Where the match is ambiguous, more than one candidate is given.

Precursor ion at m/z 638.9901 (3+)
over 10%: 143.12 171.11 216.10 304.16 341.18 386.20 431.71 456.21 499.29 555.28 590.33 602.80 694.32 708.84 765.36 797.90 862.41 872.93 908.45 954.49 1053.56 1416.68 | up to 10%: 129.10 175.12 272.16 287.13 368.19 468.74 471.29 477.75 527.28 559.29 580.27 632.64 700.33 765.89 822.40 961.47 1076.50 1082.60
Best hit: VATNIPDKDVPANFEER, probability 99%
Chemical formula: C83H131N23O29
Precursor mass error: +0.1 ppm
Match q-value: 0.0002
Peaks accounted for: a2 = 143.12; b2 = 171.11; y1 = 175.12; int TN = 216.10; b3 = 272.16; y2-NH3 = 287.13; int PDK = 341.18; b4-H2O = 368.19; b4 = 386.20; y7++ = 431.71; int PDKD = 456.21; b9-H2O++ = 468.74; a5 = 471.29; b9++ = 477.75; b5 = 499.29; b10++ = 527.28; int PDKDV = 555.28; y4 = 580.27; y10++ = 602.80; y5 = 694.32; y12-NH3++ = 700.33; y12++ = 708.84; y6 = 765.36; b15-NH3++ = 797.90; y14++ = 822.40; y7 = 862.41; y15++ = 872.93; y16++ = 908.45; b9 = 954.49; y8 = 961.47; b10 = 1053.56; y9 = 1076.50; y12 = 1416.68

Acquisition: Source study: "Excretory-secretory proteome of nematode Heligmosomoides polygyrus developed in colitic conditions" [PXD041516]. This one is from Heligmosomoides polygyrus bakeri. L4 larvae collected 6 days post infection, cultured in vitro by sex; excretory-secretory proteins trypsin digested; LC-MS/MS on LTQ Orbitrap Elite (HCD); Mascot search against NCBInr Nematoda. The digestion used trypsin. Instrument of acquisition: LTQ Orbitrap Elite.